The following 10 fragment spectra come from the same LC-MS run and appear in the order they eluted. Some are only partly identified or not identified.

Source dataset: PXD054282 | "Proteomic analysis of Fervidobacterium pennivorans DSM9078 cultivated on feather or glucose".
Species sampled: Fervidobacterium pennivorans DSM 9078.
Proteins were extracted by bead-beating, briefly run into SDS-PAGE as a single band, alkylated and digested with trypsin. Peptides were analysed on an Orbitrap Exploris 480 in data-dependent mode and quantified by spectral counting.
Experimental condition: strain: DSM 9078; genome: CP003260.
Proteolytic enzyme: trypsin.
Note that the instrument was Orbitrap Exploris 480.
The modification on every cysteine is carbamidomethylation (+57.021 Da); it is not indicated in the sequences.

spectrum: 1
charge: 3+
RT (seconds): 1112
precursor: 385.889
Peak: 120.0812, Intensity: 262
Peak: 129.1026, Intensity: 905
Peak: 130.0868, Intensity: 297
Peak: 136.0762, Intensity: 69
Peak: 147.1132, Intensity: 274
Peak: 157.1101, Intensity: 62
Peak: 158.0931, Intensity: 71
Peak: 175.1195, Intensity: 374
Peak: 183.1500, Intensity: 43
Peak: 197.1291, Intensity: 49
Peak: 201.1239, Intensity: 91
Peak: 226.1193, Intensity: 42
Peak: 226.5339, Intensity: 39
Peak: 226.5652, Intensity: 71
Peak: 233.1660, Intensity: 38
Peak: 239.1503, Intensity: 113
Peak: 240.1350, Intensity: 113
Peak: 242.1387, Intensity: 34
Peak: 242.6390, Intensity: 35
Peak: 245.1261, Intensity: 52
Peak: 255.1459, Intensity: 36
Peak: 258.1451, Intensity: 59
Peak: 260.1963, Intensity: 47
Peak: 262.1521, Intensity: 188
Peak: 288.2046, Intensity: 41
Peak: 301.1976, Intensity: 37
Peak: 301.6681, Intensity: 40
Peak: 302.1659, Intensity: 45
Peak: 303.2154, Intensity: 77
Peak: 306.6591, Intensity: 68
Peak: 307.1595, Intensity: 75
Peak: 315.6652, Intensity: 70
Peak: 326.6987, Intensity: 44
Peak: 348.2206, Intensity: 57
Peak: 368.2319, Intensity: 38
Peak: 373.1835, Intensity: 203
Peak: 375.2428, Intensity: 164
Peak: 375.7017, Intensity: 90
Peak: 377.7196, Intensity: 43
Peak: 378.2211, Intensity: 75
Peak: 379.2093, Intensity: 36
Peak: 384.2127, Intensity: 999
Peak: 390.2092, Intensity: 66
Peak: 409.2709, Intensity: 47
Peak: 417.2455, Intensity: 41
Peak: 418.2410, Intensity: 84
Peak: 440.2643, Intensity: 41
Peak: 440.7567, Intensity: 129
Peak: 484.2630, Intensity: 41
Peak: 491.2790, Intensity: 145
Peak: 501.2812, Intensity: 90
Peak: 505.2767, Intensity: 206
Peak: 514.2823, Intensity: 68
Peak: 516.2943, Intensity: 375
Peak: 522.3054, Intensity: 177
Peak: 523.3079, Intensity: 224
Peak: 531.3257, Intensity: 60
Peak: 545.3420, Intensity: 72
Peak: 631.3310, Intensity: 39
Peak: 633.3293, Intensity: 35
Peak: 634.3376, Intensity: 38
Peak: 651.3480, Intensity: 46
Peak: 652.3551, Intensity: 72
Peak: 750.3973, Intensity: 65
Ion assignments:
| m/z | ion |
|---|---|
| 147.1132 | y1 +K |
| 157.1101 | b2^2 +RR |
| 326.6987 | b5^2 +LPE |
| 384.2127 | b6^2 +D |
| 440.7567 | b7^2 +I |
| 505.2767 | b8^2 +E |
| 129.1026 | y1-H2O |
| 130.0868 | y1-NH3 |
| 258.1451 | y2-H2O |
| 409.2709 | b3-NH3 |
| 750.3973 | b6-NH3 |
| 375.7017 | b6-NH3^2 |
Interpretation: RRLPEDIEK
How sure: 70%
Could also be: n/a

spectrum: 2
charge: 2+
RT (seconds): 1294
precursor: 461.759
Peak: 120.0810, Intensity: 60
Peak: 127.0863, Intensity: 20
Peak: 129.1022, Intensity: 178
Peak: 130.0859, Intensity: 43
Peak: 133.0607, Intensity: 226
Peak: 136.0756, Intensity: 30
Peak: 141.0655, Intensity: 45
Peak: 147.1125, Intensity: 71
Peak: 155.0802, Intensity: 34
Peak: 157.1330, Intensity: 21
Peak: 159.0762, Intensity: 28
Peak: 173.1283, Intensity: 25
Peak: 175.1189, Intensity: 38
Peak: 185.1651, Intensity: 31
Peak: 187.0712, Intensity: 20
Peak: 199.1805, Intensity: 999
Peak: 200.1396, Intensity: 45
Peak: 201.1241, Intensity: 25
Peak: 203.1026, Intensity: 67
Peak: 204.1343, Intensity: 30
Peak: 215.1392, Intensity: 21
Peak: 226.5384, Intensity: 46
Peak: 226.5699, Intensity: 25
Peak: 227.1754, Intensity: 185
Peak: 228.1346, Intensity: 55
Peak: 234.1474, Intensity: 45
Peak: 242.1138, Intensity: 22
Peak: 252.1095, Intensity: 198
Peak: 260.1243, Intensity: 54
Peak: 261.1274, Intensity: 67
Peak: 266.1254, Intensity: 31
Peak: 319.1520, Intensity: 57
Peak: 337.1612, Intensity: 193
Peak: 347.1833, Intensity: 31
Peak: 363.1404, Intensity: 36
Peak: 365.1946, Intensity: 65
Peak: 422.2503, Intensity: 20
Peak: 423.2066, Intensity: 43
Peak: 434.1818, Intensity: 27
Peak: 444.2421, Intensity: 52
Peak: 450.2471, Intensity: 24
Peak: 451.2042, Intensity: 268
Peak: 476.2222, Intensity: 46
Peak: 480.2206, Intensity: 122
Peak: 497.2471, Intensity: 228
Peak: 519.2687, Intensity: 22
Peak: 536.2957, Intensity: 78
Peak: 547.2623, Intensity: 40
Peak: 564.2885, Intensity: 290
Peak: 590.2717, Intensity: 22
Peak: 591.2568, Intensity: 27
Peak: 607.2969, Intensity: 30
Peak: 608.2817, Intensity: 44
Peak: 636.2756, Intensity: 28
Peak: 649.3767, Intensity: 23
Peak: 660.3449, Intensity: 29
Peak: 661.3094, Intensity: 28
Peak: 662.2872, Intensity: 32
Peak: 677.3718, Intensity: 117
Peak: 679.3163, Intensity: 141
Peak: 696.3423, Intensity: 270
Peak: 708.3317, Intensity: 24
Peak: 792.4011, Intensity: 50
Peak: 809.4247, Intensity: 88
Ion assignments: nothing assigned
Interpretation: no confident match

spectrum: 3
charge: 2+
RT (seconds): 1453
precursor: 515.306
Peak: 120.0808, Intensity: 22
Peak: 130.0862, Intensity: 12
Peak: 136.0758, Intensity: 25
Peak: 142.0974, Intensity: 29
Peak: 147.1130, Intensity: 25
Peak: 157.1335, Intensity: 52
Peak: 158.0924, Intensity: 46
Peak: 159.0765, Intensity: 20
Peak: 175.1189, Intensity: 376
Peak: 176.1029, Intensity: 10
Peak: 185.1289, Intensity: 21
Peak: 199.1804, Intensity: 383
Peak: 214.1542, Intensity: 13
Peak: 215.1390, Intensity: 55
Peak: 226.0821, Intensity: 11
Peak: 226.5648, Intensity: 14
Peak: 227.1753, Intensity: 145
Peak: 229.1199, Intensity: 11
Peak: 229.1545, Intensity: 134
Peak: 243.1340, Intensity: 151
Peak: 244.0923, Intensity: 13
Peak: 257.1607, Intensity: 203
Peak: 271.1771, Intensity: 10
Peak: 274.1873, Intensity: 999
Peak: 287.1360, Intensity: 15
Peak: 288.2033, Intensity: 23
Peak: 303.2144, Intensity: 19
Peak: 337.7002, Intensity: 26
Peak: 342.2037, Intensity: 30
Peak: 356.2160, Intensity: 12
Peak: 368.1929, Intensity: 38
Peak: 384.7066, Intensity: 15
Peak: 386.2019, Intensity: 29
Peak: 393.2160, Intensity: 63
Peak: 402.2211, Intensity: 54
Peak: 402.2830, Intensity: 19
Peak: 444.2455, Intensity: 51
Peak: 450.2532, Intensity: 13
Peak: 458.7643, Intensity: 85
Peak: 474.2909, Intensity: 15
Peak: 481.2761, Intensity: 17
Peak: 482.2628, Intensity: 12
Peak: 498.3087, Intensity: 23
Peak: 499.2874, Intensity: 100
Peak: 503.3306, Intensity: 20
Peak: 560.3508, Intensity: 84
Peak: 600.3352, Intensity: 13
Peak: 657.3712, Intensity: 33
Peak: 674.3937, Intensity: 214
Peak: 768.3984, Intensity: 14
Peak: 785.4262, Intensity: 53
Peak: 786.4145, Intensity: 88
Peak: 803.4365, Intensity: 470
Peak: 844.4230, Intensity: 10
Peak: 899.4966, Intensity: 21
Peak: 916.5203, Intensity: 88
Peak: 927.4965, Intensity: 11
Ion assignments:
| m/z | ion |
|---|---|
| 175.1189 | y1 +R |
| 274.1873 | y2 +V |
| 402.2830 | y3 +K |
| 503.3306 | y4 +T |
| 674.3937 | y6 +GN |
| 337.7002 | y6^2 |
| 803.4365 | y7 +E |
| 402.2211 | y7^2 |
| 916.5203 | y8 +L |
| 458.7643 | y8^2 |
| 227.1753 | b2 +LL |
| 356.2160 | b3 +E |
| 158.0924 | y1-NH3 |
| 257.1607 | y2-NH3 |
| 657.3712 | y6-NH3 |
| 785.4262 | y7-H2O |
| 786.4145 | y7-NH3 |
| 393.2160 | y7-H2O^2 |
| 899.4966 | y8-NH3 |
| 450.2532 | y8-NH3^2 |
| 199.1804 | a2 |
| 215.1390 | LE-CO internal |
| 243.1340 | LE internal |
Interpretation: LLEGNTKVR
How sure: 70%
Could also be: n/a

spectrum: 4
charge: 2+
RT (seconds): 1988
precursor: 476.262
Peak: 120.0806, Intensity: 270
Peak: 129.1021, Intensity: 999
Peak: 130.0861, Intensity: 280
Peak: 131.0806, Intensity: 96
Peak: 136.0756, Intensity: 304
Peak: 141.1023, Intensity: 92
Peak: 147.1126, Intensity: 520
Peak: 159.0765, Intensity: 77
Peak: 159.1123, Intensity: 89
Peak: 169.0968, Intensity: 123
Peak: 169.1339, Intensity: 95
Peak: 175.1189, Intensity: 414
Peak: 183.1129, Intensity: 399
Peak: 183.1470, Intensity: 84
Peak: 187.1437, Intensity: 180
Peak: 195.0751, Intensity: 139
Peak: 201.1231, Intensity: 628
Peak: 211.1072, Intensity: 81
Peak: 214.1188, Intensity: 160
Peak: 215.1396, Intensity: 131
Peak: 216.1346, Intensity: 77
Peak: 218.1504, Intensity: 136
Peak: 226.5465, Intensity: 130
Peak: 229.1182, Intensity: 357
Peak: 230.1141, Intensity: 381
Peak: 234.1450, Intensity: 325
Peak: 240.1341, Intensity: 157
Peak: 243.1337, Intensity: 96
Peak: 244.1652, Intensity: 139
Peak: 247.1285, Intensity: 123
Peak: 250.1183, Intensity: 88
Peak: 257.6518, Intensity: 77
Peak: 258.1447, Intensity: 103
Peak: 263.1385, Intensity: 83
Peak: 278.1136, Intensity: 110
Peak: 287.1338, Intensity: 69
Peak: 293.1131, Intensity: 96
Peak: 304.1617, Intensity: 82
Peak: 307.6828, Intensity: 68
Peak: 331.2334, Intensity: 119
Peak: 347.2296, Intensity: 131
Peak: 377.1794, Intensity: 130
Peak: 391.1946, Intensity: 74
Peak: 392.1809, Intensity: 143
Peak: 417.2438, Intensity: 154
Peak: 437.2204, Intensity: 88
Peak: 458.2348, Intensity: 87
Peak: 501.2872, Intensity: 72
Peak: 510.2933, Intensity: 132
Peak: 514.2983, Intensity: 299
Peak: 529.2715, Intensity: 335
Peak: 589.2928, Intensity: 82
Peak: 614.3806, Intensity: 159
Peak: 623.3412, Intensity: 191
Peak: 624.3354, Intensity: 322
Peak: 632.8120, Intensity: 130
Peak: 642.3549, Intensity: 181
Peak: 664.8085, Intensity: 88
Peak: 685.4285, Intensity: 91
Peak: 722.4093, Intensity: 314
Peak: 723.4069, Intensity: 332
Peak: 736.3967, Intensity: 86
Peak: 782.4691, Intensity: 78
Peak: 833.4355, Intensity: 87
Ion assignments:
| m/z | ion |
|---|---|
| 147.1126 | y1 +K |
| 234.1450 | y2 +S |
| 347.2296 | y3 +I |
| 510.2933 | y4 +Y |
| 624.3354 | y5 +N |
| 723.4069 | y6 +V |
| 229.1182 | b2 +EV |
| 129.1021 | y1-H2O |
| 130.0861 | y1-NH3 |
| 216.1346 | y2-H2O |
| 304.1617 | y5-NH3^2 |
| 211.1072 | b2-H2O |
| 201.1231 | a2 |
| 377.1794 | VNY internal |
| 391.1946 | NYI internal |
| 136.0756 | imm Y |
Interpretation: EVVNYISK
How sure: 90%
Could also be: n/a

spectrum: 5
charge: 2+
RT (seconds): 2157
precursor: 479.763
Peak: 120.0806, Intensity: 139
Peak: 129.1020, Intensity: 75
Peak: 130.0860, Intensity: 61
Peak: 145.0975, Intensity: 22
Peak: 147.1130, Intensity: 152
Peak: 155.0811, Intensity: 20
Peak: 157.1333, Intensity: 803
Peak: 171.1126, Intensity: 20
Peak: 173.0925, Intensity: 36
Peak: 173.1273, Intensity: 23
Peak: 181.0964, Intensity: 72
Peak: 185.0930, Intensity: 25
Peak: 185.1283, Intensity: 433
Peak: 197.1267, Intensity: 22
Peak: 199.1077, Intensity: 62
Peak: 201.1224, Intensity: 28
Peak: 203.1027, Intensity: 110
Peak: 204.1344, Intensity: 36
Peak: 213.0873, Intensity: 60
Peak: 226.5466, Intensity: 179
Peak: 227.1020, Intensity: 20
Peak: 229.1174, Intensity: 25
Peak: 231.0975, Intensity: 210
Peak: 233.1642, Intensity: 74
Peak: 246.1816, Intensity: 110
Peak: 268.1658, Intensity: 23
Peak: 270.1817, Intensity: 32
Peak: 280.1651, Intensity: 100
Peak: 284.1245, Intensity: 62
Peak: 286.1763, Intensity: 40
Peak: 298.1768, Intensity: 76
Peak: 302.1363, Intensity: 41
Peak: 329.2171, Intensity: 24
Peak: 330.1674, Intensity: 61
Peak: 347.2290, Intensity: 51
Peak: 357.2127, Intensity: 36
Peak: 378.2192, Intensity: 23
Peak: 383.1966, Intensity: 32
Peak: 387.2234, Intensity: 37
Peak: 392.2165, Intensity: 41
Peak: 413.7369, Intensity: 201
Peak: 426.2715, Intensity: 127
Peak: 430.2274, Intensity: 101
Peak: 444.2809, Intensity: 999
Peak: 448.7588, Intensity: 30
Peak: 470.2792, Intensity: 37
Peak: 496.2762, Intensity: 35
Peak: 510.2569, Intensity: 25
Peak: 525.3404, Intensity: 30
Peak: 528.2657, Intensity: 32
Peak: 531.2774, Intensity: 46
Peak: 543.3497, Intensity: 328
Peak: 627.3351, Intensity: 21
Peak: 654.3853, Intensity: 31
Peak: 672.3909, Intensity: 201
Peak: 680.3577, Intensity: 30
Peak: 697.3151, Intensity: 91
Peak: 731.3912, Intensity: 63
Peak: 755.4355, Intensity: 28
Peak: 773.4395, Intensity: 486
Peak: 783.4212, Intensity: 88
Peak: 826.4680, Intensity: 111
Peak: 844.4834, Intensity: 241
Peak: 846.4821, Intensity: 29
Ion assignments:
| m/z | ion |
|---|---|
| 147.1130 | y1 +K |
| 204.1344 | y2 +G |
| 430.2274 | y4 +PE |
| 531.2774 | y5 +T |
| 731.3912 | y7 +SL |
| 844.4834 | y8 +I |
| 129.1020 | y1-H2O |
| 130.0860 | y1-NH3 |
| 627.3351 | y6-NH3 |
| 826.4680 | y8-H2O |
| 413.7369 | y8-H2O^2 |
Interpretation: GGISLTPEGK
How sure: 90%
Could also be: n/a
Probable second peptide in the scan: LATEVPTVK/2 at m/z 479.28, with b2 185.1283, y2 246.1816, b3 286.1763, y3 347.2290, y4 444.2809, y5 543.3497, y6 672.3909, y7 773.4395

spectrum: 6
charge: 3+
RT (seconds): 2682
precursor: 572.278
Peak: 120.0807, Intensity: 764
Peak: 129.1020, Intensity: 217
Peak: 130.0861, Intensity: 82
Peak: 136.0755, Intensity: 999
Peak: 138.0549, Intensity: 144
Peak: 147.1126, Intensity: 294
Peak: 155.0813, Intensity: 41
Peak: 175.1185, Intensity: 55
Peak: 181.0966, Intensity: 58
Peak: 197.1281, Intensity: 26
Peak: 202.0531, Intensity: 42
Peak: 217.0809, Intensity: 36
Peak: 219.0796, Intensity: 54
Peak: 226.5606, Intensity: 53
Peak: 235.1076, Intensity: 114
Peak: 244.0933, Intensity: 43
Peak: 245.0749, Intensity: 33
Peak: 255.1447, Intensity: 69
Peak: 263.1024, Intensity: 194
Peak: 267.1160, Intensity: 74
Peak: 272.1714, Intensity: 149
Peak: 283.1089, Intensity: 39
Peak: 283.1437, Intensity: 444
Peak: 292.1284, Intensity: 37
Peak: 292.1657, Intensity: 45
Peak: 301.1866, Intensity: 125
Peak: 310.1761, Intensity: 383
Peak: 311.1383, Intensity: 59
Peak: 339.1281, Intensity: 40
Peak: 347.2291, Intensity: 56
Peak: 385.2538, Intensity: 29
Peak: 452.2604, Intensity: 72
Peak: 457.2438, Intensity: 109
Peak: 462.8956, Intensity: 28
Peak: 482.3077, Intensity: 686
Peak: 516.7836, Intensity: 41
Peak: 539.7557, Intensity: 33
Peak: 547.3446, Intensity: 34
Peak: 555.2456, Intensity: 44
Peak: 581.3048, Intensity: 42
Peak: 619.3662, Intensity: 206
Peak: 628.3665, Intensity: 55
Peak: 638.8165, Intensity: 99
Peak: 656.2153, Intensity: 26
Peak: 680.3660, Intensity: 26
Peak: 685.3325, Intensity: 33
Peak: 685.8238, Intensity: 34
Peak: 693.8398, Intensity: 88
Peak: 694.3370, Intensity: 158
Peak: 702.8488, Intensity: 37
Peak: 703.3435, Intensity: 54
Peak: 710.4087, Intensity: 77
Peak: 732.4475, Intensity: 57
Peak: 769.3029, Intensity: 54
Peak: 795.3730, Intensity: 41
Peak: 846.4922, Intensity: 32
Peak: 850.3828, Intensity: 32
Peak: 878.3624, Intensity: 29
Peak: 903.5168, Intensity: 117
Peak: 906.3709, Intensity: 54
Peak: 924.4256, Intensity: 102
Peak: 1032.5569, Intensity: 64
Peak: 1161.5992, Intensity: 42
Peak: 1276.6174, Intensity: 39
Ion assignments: nothing assigned
Interpretation: not identified

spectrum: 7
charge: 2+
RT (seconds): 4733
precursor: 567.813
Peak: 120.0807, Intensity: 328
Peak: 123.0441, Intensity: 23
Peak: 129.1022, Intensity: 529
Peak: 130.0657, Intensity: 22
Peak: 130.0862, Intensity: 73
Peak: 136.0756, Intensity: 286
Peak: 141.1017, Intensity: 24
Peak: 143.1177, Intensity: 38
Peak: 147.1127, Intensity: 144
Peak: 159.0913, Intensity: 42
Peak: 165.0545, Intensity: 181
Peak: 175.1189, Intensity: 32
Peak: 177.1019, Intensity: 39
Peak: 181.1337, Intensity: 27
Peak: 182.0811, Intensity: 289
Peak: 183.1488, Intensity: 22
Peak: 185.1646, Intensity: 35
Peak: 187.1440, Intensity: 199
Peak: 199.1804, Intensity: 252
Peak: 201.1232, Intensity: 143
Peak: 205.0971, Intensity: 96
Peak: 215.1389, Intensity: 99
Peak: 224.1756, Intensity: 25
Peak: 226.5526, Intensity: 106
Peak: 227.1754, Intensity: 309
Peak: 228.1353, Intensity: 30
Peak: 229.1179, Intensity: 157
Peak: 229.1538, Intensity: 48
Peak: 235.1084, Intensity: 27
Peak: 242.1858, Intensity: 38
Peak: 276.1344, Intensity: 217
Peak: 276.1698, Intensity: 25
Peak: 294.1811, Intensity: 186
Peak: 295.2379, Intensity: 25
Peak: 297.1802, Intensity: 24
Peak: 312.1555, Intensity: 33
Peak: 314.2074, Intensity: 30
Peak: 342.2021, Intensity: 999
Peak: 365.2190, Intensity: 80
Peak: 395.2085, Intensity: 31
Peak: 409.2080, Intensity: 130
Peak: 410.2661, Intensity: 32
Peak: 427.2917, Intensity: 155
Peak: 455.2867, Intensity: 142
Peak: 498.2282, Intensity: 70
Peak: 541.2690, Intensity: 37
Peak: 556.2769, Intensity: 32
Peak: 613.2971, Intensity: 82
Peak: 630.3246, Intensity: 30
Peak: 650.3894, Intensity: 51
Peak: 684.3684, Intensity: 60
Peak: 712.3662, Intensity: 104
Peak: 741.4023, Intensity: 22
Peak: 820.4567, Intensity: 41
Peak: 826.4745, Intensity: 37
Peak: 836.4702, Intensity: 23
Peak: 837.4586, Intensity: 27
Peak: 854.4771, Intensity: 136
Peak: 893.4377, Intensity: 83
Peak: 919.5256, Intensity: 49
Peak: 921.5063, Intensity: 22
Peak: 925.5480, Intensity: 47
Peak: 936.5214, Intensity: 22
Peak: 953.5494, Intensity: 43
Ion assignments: nothing assigned
Interpretation: unknown

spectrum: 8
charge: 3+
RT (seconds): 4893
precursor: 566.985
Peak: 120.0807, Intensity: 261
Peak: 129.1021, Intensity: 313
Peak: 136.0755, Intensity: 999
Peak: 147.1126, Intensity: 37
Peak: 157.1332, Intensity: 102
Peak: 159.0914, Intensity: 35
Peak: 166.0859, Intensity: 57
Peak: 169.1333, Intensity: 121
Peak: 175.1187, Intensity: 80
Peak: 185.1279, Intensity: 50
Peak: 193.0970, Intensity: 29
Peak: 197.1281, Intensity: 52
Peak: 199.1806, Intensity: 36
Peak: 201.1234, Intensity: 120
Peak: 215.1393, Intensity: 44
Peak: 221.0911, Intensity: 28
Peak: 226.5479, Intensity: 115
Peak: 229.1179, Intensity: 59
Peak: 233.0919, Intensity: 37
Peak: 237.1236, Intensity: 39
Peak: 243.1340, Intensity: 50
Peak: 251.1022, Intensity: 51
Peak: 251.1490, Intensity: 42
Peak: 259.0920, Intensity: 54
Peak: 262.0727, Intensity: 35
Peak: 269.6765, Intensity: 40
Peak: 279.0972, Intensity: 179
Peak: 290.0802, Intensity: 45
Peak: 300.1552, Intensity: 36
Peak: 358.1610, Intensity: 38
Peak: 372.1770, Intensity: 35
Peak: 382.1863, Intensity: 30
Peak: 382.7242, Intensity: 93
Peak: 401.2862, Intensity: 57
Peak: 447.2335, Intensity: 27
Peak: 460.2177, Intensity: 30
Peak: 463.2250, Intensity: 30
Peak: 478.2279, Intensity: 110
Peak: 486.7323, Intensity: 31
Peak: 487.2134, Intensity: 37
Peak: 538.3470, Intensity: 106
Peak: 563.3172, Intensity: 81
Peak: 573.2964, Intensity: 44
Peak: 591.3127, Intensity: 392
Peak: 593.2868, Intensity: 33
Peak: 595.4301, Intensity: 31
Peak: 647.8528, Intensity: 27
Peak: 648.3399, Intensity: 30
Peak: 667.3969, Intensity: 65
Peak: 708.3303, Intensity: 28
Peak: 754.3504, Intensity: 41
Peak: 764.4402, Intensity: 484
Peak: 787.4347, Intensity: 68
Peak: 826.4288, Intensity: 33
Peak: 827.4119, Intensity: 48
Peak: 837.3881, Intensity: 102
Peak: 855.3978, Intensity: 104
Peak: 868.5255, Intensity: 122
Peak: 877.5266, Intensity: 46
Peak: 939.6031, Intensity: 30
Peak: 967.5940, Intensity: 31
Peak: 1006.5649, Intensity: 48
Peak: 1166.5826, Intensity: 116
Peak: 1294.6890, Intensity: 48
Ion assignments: nothing assigned
Interpretation: not identified

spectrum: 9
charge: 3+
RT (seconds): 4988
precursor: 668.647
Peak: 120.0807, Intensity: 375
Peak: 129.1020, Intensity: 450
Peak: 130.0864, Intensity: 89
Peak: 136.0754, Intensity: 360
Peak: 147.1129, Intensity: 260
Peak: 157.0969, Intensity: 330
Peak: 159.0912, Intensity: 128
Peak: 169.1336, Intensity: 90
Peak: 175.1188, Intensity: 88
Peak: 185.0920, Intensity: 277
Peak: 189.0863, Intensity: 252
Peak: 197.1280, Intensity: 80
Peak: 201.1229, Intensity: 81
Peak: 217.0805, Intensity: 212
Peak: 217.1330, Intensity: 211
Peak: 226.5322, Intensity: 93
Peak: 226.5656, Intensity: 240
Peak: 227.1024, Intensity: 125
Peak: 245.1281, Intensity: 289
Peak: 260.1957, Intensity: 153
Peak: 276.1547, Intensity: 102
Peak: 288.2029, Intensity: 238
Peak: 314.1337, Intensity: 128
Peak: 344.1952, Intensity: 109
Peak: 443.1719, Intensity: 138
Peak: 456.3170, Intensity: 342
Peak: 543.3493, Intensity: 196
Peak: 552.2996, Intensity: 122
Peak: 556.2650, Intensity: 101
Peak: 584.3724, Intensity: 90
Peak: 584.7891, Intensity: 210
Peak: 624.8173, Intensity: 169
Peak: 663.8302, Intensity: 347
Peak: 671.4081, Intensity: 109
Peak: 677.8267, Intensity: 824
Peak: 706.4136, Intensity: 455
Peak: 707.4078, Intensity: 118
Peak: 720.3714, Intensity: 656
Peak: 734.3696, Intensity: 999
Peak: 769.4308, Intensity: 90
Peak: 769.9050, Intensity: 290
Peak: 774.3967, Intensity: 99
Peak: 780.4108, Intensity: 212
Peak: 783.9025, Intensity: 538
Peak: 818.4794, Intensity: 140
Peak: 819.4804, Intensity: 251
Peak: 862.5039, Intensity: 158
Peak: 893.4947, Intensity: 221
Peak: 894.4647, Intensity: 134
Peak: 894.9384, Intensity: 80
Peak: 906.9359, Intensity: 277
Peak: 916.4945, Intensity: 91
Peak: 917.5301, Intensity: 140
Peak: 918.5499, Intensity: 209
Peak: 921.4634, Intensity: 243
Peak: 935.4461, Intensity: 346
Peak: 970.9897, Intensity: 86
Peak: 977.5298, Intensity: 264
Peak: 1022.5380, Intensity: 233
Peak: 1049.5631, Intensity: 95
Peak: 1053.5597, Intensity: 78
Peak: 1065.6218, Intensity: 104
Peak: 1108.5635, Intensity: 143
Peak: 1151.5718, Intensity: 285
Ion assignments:
| m/z | ion |
|---|---|
| 175.1188 | y1 +R |
| 288.2029 | y2 +L |
| 774.3967 | y6 |
| 921.4634 | y7 +F |
| 1049.5631 | y8 +K |
| 217.0805 | b2 +SE |
| 189.0863 | a2 |
| 120.0807 | imm F |
Interpretation: SEFTETEMKFLEEDLR
How sure: 80%
Could also be: n/a

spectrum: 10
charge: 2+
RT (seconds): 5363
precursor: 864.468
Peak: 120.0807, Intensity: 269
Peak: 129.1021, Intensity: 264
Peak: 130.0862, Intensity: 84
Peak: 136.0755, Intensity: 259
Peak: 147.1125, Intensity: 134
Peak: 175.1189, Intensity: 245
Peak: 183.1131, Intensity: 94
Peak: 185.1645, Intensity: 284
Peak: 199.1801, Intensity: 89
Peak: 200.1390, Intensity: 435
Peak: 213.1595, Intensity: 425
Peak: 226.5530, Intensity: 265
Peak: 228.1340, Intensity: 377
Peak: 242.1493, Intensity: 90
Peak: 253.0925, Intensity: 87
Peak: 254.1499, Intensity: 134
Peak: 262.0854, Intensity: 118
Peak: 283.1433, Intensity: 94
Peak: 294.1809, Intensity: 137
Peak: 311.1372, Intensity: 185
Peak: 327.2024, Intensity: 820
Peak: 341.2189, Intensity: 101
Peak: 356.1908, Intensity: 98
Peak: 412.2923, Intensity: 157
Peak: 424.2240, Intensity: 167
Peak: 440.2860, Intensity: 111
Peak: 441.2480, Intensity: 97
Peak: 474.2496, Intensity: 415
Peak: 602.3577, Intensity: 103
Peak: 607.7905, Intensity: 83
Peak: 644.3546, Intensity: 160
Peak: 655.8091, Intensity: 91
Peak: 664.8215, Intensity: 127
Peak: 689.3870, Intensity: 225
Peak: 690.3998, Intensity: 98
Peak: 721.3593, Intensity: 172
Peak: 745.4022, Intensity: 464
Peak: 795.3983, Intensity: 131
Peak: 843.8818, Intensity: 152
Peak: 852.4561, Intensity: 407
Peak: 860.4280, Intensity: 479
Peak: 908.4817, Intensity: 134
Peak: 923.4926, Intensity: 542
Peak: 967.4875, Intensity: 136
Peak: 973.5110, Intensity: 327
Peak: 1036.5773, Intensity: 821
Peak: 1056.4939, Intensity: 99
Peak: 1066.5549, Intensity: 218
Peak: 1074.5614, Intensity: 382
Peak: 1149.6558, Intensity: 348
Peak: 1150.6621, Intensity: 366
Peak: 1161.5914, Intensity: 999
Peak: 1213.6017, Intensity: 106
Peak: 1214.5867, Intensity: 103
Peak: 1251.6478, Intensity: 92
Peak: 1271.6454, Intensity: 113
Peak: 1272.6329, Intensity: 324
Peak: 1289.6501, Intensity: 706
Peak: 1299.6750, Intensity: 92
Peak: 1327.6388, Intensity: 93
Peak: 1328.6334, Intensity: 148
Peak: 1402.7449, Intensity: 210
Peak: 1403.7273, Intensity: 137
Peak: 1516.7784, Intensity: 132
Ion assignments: nothing assigned
Interpretation: none found
A peptide near this m/z would explain some peaks: GTIGTIHATDVM[+15.9949]NLILAYSGRLEK/3 at m/z 863.79, with y1 147.1125, y5 602.3577, b9 852.4561, y8 923.4926, b10 967.4875, y9 1036.5773, b11 1066.5549, y10 1149.6558, b13 1327.6388